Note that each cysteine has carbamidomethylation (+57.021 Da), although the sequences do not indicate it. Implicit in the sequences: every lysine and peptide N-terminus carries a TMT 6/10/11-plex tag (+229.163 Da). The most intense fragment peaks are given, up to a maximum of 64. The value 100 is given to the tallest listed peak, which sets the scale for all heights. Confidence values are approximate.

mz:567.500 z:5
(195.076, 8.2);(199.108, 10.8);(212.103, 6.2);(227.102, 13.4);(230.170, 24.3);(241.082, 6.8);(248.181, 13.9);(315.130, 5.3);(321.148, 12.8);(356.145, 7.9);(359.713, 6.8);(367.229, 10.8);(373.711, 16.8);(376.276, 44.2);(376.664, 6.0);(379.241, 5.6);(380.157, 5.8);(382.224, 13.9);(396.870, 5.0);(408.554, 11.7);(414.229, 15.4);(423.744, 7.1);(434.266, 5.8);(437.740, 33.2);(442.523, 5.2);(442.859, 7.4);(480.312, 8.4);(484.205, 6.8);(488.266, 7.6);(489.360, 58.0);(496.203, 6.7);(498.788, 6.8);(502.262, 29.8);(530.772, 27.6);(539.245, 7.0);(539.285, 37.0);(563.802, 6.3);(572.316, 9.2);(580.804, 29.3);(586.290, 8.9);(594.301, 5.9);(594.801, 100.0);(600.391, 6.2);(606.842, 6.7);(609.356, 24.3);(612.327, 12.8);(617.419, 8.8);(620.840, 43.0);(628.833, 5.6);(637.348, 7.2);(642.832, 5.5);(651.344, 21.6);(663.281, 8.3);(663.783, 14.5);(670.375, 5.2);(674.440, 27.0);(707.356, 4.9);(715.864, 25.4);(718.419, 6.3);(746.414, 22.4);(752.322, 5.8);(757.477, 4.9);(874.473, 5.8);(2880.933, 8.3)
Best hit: HLEHQEGQLEVPEEQM(ox)GQLK (prob. 90%)
Chemical formula: C116[13C]8H199N31[15N]2O40S
Explained intensity: 61%
Bond coverage: 14 of 19
Taxon: Homo sapiens
Measured neutral mass: 2832.464 Da
Order not fixed by the main ion series: V11-M16
Peaks accounted for: 199.108 [internal PE-CO], 227.102 [internal PE], 230.170 [whole tag], 315.130 [internal QEG], 356.145 [internal PEE], 367.229 [b1], 373.711 [b4++], 376.276 [y1], 396.870 [b8+++], 437.740 [b5++], 480.312 [b2], 484.205 [internal PEEQ], 489.360 [y2], 502.262 [b6++], 530.772 [b7++], 586.290 [b8-NH3++], 594.801 [b8++], 600.391 [y3-NH3], 609.356 [b3], 617.419 [y3], 642.832 [b9-NH3++], 651.344 [b9++], 674.440 [y4], 707.356 [b10-NH3++], 715.864 [b10++], 718.419 [a4], 746.414 [b4], 757.477 [y5-CH4SO], 874.473 [b5]

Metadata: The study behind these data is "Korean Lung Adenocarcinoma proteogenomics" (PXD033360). Organism: Homo sapiens. Sample details: material: lung tissue; clinical group: never-smoker lung adenocarcinoma without EGFR or ALK alteration; extract: tryptic peptides, high-pH reversed-phase fraction, global proteome; fraction: 18. Protease used: trypsin. Data were collected with HCD fragmentation on Q Exactive.